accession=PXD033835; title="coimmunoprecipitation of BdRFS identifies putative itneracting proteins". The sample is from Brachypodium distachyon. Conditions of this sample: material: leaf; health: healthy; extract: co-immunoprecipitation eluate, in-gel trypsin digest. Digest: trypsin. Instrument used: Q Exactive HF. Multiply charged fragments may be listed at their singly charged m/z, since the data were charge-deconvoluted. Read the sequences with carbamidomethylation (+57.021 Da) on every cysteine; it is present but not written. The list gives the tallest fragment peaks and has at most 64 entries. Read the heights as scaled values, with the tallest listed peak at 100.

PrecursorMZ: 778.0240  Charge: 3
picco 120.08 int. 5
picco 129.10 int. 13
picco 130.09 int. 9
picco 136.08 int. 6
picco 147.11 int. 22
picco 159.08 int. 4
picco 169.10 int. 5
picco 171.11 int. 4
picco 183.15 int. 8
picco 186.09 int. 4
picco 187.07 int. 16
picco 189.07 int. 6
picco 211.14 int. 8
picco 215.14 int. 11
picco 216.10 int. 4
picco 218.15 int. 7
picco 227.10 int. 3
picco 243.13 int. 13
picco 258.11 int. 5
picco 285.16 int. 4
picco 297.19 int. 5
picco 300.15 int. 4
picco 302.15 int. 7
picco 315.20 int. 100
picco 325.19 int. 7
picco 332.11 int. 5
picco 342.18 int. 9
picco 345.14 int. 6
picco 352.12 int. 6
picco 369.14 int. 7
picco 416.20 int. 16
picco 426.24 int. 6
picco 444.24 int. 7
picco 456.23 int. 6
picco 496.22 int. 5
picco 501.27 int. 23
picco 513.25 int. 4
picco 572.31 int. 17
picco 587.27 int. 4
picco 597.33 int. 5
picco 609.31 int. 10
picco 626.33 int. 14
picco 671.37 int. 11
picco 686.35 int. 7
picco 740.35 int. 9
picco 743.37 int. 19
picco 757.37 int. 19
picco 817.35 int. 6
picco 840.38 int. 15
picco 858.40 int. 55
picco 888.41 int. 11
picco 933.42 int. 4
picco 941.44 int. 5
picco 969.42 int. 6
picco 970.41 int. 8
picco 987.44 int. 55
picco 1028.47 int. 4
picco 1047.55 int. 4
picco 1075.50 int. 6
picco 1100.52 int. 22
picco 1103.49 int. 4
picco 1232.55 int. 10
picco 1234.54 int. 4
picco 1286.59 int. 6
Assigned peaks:
129.10: y1-H2O
130.09: y1-NH3
147.11: y1
159.08: internal SA
169.10: internal PA
171.11: internal GI
183.15: internal PI-CO
186.09: internal NA
187.07: internal GE
189.07: b2
211.14: internal PI
215.14: internal EL-CO
216.10: internal SAG
218.15: y2
227.10: internal EP
243.13: internal EL
258.11: internal AGE
285.16: internal GIN
297.19: y3-H2O
300.15: internal GEL
302.15: b3
315.20: y3
325.19: internal INP
345.14: internal SAGE
416.20: b4
426.24: y4-H2O
444.24: y4
456.23: internal NPIM
496.22: b5-NH3
501.27: y5
513.25: b5
572.31: y6
609.31: b6-NH3
626.33: b6
686.35: y7
740.35: b7-NH3
743.37: y8
757.37: b7
840.38: y9-H2O
858.40: y9
888.41: b8
970.41: y10-NH3
987.44: y10
1028.47: b10-H2O
1100.52: y11
1232.55: b12
1286.59: y13
Candidates, best first: {"MGINPIMMSAGELES(fo)GNAGEPAK": "90%"}
Molecular formula: C96H158N26O35S3
Monoisotopic mass: 2331.0545 Da
Mass error: -1.9 ppm
Matched intensity: 87%
Bonds covered: 19 of 22
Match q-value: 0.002
Order not fixed by the main ion series: M1-G2, S9-A10, G11-E12